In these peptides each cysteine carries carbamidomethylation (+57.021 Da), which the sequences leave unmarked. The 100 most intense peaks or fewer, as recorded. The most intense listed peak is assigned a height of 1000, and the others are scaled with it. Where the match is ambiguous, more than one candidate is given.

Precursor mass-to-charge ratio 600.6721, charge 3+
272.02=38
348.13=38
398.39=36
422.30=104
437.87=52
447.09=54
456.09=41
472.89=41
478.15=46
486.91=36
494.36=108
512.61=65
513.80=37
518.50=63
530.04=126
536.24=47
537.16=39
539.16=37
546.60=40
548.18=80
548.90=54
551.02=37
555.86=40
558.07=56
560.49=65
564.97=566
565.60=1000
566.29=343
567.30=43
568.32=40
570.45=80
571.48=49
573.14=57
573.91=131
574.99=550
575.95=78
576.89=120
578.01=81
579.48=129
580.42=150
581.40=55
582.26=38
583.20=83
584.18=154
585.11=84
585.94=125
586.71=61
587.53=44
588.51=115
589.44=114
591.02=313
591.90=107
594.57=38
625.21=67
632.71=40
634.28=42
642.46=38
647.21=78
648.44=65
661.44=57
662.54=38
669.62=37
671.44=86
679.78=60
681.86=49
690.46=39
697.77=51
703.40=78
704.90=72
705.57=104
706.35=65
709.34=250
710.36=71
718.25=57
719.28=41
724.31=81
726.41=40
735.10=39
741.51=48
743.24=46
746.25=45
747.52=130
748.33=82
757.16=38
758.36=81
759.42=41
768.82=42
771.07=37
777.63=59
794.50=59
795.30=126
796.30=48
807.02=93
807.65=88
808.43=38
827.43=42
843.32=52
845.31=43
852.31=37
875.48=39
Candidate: not identified

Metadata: The sample: material: liver. The proteins had been digested by trypsin. These are CID spectra. Low-resolution MS/MS; allow 0.5 m/z on fragment masses.